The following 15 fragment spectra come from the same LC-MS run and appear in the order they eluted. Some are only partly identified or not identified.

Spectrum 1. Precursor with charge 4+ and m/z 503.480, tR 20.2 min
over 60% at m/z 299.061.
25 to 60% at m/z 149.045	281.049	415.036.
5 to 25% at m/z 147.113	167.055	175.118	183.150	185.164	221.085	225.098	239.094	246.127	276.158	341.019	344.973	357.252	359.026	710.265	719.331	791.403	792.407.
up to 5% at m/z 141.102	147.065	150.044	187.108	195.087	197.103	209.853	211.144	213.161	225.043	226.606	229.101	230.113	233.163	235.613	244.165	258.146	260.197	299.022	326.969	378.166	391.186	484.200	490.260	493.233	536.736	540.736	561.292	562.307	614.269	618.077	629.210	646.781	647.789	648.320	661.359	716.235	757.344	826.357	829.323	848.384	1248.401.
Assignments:
* 147.113 = y1
* 246.127 = a2
* 260.197 = y2
* 357.252 = y3
* 493.233 = y8²⁺
* 536.736 = y9²⁺
* 646.781 = b12²⁺
* 719.331 = y6
* 757.344 = y14²⁺
* 826.357 = b8
* 848.384 = y7
Interpretation: C[Carbamidomethyl]LSHDGGVLSHESC[Carbamidomethyl]DPLK, 90%
Mods: carbamidomethylation on C1 and carbamidomethylation on C14; Explained intensity: 13%; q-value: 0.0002

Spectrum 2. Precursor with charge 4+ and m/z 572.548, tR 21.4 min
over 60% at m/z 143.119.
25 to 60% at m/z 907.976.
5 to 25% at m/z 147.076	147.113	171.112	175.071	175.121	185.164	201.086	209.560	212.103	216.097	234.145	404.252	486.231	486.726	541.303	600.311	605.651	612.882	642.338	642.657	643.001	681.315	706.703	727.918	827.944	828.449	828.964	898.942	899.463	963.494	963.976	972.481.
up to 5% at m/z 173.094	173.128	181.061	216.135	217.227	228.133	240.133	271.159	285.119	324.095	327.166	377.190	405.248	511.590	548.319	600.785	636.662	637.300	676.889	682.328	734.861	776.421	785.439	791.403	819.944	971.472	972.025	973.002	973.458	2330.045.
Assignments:
* 143.119 = a2
* 147.076 = internal SS-CO
* 147.113 = y1
* 171.112 = b2
* 175.071 = internal SS
* 216.097 = internal SQ
* 216.135 = y2-H2O
* 234.145 = y2
* 240.133 = b3-H2O
* 271.159 = y5²⁺
* 327.166 = b4-H2O
* 404.252 = y4
* 541.303 = y5
* 548.319 = y9²⁺
* 605.651 = y15³⁺
* 676.889 = y11²⁺
* 827.944 = y14²⁺
* 828.449 = y14²⁺ iso1
* 899.463 = y15-NH3²⁺
* 907.976 = y15²⁺
* 963.494 = y16-NH3²⁺
Interpretation: GLSSQC[Carbamidomethyl]SNTEKRLWVHGLSK, 90%
Mods: carbamidomethylation on C6; Explained intensity: 56%; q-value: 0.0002

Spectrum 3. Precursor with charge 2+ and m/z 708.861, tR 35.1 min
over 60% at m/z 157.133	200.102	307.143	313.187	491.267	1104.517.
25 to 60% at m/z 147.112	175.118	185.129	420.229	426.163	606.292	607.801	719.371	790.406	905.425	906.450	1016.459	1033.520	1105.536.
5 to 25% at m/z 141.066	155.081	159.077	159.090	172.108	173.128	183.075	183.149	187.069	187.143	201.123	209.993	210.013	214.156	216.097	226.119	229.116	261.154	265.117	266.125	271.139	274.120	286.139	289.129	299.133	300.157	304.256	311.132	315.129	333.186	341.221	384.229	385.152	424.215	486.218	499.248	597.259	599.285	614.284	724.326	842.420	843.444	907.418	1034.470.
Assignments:
* 147.112 = y1
* 157.133 = a2
* 172.108 = internal AQ-CO
* 185.129 = b2
* 200.102 = internal AQ
* 271.139 = internal AQA
* 274.120 = internal LC[Carbamidomethyl]
* 300.157 = internal DAL
* 307.143 = y2
* 313.187 = b3
* 315.129 = internal AQD
* 384.229 = b4
* 420.229 = y3
* 491.267 = y4
* 606.292 = y5
* 607.801 = y11-H2O²⁺
* 719.371 = y6
* 790.406 = y7
* 905.425 = y8
* 1016.459 = y9-NH3
* 1104.517 = y10
Interpretation: LAQAQDALDALC[Carbamidomethyl]K, 99%
Mods: carbamidomethylation on C12; Explained intensity: 57%; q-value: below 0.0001

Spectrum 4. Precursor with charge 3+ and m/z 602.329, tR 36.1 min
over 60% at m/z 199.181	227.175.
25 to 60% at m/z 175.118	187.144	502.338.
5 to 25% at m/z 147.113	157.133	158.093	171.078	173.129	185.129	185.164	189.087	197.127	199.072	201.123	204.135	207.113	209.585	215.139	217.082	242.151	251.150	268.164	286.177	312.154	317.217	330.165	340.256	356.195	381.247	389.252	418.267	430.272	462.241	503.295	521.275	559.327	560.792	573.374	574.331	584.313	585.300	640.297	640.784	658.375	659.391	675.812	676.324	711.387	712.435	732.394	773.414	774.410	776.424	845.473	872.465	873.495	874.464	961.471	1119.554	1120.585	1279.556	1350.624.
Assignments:
* 158.093 = y1-NH3
* 175.118 = y1
* 201.123 = a2
* 560.792 = b9²⁺
* 845.473 = y15²⁺
* 961.471 = y9
* 1120.585 = b9
Interpretation: DLKVLM[Oxidation]KEM[Oxidation]APLGATR, 90%
Mods: oxidation on M6 and oxidation on M9; Explained intensity: 11%; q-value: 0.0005

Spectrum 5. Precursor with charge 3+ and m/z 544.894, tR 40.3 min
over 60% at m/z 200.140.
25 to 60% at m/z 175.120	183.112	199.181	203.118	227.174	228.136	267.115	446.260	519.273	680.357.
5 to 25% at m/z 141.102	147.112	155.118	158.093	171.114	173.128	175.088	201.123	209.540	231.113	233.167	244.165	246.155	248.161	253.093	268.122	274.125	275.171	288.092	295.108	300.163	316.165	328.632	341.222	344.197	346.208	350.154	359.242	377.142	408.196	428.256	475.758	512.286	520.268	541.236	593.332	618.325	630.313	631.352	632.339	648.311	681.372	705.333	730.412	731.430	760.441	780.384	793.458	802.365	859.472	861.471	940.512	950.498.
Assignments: no assignments
Interpretation: no confident match

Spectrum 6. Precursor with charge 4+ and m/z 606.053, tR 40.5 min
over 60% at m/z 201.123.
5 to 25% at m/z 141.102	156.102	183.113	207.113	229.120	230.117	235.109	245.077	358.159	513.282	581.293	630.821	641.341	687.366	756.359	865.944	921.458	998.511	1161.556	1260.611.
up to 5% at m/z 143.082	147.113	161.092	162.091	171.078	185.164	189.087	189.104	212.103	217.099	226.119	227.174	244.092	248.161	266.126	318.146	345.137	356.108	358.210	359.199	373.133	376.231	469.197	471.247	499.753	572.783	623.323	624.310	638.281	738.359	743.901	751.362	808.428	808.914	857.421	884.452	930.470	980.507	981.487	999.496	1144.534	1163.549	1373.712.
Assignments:
* 147.113 = y1
* 201.123 = y2-NH3
* 581.293 = y11²⁺
* 630.821 = y12²⁺
* 1144.534 = b10-NH3
* 1161.556 = b10
* 1260.611 = b11
Interpretation: ATFIADNELWVVTSFMAYGSAK, 40%

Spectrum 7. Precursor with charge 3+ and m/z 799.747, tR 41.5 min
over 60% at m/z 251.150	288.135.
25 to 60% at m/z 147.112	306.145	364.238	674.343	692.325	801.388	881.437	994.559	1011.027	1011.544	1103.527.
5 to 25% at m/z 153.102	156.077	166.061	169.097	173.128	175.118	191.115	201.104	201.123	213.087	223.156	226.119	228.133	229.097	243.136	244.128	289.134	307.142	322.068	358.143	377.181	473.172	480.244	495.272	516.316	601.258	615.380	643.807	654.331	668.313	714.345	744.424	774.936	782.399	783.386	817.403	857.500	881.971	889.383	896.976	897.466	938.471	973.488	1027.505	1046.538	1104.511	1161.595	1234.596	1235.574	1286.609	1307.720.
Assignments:
* 147.112 = y1
* 288.135 = b3-H2O
* 306.145 = b3
* 358.143 = internal PME
* 377.181 = b4
* 473.172 = internal PMED
* 516.316 = y4
* 615.380 = y5
* 714.345 = internal PMEDKL
* 744.424 = y6
* 774.936 = y13²⁺
* 857.500 = y7
* 896.976 = y15²⁺
* 994.559 = y8
* 1011.027 = y17²⁺
* 1046.538 = y18²⁺
* 1307.720 = y11
Interpretation: ASFAPMEDKLNQAHLEVQQLK, 99%
Mods: none; Explained intensity: 32%; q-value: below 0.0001
Looks chimeric with: IHIMPSLNPDGFEK/2 at m/z 799.41, with b2 251.150, y4 480.244, b4 495.272, y6 692.325, y10 1103.527

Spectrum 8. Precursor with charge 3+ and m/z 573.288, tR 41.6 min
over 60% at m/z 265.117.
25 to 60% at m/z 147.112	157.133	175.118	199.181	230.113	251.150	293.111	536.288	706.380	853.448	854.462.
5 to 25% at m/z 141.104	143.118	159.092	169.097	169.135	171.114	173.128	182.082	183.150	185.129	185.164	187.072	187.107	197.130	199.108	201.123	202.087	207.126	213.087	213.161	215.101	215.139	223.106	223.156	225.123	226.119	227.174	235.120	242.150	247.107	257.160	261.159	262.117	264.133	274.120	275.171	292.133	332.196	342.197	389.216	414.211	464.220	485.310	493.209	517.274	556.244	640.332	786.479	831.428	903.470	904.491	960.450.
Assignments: no assignments
Interpretation: no peptide assigned

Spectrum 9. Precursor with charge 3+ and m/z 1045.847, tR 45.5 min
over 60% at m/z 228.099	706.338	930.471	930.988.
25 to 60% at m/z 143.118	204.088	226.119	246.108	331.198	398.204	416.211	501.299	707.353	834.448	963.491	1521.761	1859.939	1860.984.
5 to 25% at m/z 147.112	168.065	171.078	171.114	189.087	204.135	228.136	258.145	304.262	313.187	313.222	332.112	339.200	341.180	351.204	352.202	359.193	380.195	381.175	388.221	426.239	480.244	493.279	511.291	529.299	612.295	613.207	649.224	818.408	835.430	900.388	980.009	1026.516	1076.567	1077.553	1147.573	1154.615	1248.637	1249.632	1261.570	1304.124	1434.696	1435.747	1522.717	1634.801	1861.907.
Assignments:
* 143.118 = internal GI-CO
* 147.112 = y1
* 171.078 = b2-H2O
* 171.114 = internal GI
* 189.087 = b2
* 204.135 = y2
* 226.119 = internal PQ
* 228.099 = b3-H2O
* 228.136 = internal GIG
* 246.108 = b3
* 258.145 = internal EK
* 331.198 = a4
* 332.112 = internal SED
* 339.200 = internal PQL
* 341.180 = b4-H2O
* 351.204 = y3
* 359.193 = b4
* 388.221 = a5
* 398.204 = b5-H2O
* 416.211 = b5
* 480.244 = y4
* 511.291 = b6-H2O
* 529.299 = b6
* 612.295 = internal PQLSGE
* 706.338 = y6
* 834.448 = y7
* 930.471 = y17²⁺
* 963.491 = y8
* 980.009 = y18²⁺
* 1076.567 = y9
* 1248.637 = y11
* 1249.632 = y11 iso1
* 1304.124 = y24²⁺
* 1434.696 = y13
* 1521.761 = y14
* 1634.801 = y15
* 1859.939 = y17
Interpretation: STGIGISTESEDVPQLSGETAIEKPEEFGK, 99%
Mods: none; Explained intensity: 67%; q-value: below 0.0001

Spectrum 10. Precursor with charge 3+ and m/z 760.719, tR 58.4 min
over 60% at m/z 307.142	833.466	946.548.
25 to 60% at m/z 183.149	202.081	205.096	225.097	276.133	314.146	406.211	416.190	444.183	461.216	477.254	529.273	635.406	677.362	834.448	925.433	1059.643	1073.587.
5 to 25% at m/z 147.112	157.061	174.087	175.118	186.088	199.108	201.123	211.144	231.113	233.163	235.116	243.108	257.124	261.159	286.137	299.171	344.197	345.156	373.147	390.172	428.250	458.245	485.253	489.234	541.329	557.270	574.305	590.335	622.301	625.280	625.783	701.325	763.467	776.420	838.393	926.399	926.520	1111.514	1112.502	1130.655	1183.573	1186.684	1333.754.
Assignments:
* 174.087 = a2
* 175.118 = y1
* 202.081 = b2
* 231.113 = a3
* 261.159 = y4-NH3²⁺
* 635.406 = y5
* 763.467 = y6
* 926.520 = y7
* 1073.587 = y8
* 1186.684 = y9
* 1333.754 = y10
Interpretation: NSGSADSTVQFIFYQPIIHR, 90%
Mods: none; Explained intensity: 16%; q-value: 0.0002
Looks chimeric with: FGANAILGVSLAVC[Carbamidomethyl]K/2 at m/z 760.42, with y1 147.112, b3 276.133, y3 406.211, b5 461.216, y4 477.254, b6 574.305, y5 590.335, y9 946.548

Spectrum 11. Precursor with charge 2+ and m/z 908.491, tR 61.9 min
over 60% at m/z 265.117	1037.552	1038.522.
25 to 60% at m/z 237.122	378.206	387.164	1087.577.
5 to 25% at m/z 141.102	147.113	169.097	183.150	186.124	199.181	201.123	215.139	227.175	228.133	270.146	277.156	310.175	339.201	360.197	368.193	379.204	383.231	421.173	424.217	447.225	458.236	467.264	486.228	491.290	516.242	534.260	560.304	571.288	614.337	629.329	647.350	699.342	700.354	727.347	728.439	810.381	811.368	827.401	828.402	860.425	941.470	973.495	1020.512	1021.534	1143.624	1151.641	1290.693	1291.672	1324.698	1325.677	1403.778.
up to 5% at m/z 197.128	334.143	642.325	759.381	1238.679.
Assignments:
* 228.133 = b2
* 759.381 = y8
* 860.425 = y9
* 1143.624 = y12
* 1290.693 = y13
* 1403.778 = y14
Interpretation: VQGQLFGILTAAAQEGGR, 90%
Mods: none; Explained intensity: 7%; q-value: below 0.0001

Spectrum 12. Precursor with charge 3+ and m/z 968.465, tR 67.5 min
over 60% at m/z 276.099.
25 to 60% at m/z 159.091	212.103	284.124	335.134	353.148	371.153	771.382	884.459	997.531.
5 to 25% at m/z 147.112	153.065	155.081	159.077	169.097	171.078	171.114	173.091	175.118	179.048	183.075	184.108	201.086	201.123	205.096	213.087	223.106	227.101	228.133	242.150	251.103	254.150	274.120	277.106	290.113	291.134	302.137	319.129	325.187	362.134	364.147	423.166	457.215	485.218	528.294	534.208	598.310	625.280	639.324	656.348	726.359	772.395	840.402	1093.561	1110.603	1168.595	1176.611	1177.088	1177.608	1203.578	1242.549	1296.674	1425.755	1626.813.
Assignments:
* 147.112 = y1
* 159.091 = imm(W)
* 173.091 = a2
* 183.075 = b2-H2O
* 201.086 = b2
* 284.124 = b3-H2O
* 302.137 = b3
* 325.187 = internal PNL
* 371.153 = b4-H2O
* 485.218 = internal PNLC[Carbamidomethyl]
* 528.294 = y4
* 639.324 = y5-NH3
* 656.348 = y5
* 726.359 = internal PNLC[Carbamidomethyl]LQ
* 771.382 = y6
* 884.459 = y7
* 997.531 = y8
* 1176.611 = y19²⁺
* 1425.755 = y11
* 1626.813 = y13
Interpretation: EATSYPNLC[Carbamidomethyl]LQNSEWLLLDQHMLK, 90%
Mods: carbamidomethylation on C9; Explained intensity: 37%; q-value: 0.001

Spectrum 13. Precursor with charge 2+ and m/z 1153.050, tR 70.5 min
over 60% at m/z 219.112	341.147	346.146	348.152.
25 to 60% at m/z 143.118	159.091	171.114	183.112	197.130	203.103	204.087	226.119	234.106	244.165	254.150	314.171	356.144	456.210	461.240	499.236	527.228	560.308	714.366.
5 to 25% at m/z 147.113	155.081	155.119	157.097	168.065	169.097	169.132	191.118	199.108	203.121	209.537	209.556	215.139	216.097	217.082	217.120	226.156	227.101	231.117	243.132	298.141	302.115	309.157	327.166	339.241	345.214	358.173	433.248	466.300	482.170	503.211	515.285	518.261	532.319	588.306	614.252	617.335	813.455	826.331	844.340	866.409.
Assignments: no assignments
Interpretation: no peptide assigned

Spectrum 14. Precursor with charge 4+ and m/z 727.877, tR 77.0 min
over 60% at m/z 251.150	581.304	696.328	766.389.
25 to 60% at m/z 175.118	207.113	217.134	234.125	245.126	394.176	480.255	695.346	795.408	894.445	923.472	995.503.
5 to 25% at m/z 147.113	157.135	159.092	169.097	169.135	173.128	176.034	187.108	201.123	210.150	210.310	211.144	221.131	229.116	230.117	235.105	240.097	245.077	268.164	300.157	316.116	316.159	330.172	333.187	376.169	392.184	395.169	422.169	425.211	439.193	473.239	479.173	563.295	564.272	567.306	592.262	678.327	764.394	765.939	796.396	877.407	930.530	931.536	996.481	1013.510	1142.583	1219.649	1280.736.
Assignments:
* 175.118 = y1
* 251.150 = b2
* 268.164 = internal PGI
* 300.157 = internal IDA
* 392.184 = internal LDY
* 425.211 = y3
* 473.239 = internal PFLD
* 563.295 = y5-H2O
* 564.272 = y5-NH3
* 581.304 = y5
* 678.327 = y6-H2O
* 696.328 = y6
* 765.939 = b14²⁺
* 795.408 = y7
* 877.407 = y14²⁺
* 923.472 = y8
* 930.530 = b9
* 931.536 = b9 iso1
Interpretation: LHPGIIDAIKPFLDYYEQVDGVSYR, 90%
Mods: none; Explained intensity: 37%; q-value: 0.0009

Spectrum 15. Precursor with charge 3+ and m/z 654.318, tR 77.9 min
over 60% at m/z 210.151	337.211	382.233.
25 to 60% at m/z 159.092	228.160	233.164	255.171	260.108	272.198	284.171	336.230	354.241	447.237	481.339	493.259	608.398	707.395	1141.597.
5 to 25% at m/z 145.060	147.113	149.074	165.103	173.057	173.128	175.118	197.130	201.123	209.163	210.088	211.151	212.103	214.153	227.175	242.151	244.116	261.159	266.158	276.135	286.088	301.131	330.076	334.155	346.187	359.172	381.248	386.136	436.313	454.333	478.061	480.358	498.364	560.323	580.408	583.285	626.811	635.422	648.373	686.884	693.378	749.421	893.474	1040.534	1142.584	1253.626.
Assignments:
* 145.060 = a2
* 147.113 = y1
* 159.092 = imm(W)
* 173.057 = b2
* 284.171 = y2
* 286.088 = b3-H2O
* 447.237 = y3
* 560.323 = y4
* 626.811 = y9-NH3²⁺
* 707.395 = y5
* 893.474 = y6
* 1040.534 = y7
* 1141.597 = y8
Interpretation: GDMQLFQTFWFLYHK, 99%
Mods: none; Explained intensity: 20%; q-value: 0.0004

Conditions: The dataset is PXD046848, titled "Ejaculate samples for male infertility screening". The analysed material came from Homo sapiens. Experimental condition: material: whole ejaculate; clinical group: healthy normozoospermic fertile. Proteins were cut into peptides with trypsin. The data come from Q Exactive HF.